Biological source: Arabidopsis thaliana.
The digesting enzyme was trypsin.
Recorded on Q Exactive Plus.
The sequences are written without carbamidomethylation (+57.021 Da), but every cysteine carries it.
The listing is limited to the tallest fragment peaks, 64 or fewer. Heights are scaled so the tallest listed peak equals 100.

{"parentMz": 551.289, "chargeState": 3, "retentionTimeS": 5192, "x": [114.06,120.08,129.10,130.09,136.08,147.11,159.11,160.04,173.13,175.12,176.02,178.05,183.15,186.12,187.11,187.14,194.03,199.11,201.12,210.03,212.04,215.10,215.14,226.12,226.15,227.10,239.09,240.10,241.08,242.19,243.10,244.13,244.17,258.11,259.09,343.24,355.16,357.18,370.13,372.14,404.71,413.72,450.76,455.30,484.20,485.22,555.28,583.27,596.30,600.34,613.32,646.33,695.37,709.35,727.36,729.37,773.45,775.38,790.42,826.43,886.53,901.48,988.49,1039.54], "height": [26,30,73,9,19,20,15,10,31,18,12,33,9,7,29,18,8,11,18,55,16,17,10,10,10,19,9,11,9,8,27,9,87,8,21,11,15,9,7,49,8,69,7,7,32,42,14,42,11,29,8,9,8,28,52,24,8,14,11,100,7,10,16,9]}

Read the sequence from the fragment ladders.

The 3+ precursor at m/z 551.289 corresponds to a neutral mass of 1650.845 Da.

y series, reading in from the C-terminus, initial value water plus a proton (19.018):
y1 147.11: +128.09 = K
y2 244.17: +97.06 = P
y3 343.24: +99.07 = V
y5 600.34: +257.10 = possibly A + W, or C(+57.02) + P, or E + Q (order not shown)
y6 729.37: +129.03 = E
y? 1039.54: +310.17 = an unassigned stretch
Last y -> MH+ (whole peptide): 612.31 = an unassigned stretch

In the b series, reading runs from the N-terminus and begins at a proton (1.007):
b1 114.06: +113.05 = A with the terminal +42.01
b2 243.10: +129.04 = E
b3 372.14: +129.04 = E
b4 485.22: +113.08 = L/I
b5 613.32: +128.10 = K
b6 727.36: +114.04 = N
b7 826.43: +99.07 = V

Between the cleavages of b 826.43 and y 729.37, by the precursor mass: 97.06 = P

Combined: [+42.0106]-AEELKNVPE(257.10 Da)VPK. These steps give only the mass of each gap. L = Leu or Ile.

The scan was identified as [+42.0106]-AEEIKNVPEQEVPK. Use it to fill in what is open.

QE accounts for the 257.10 gap (calc. 257.101).
The whole peptide comes to 1650.846 Da, against 1650.845 measured.

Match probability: 99%
Fragment ions:
147.11	y1 +K
244.17	y2 +P
343.24	y3 +V
600.34	y5 +QE
729.37	y6 +E
1039.54	y9 +NVP
114.06	b1 +[+42.0106]-A
243.10	b2 +E
372.14	b3 +E
485.22	b4 +I
613.32	b5 +K
727.36	b6 +N
826.43	b7 +V
413.72	b7(2+)
129.10	y1-H2O
130.09	y1-NH3
226.15	y2-H2O
709.35	b6-H2O
404.71	b7-H2O(2+)
215.10	a2
199.11	PE-CO internal
227.10	PE internal
240.10	EQ-H2O internal
241.08	EE-H2O internal
242.19	IK internal
258.11	EQ internal
259.09	EE internal
355.16	PEQ internal
357.18	QEV internal
455.30	IKNV internal
484.20	PEQE internal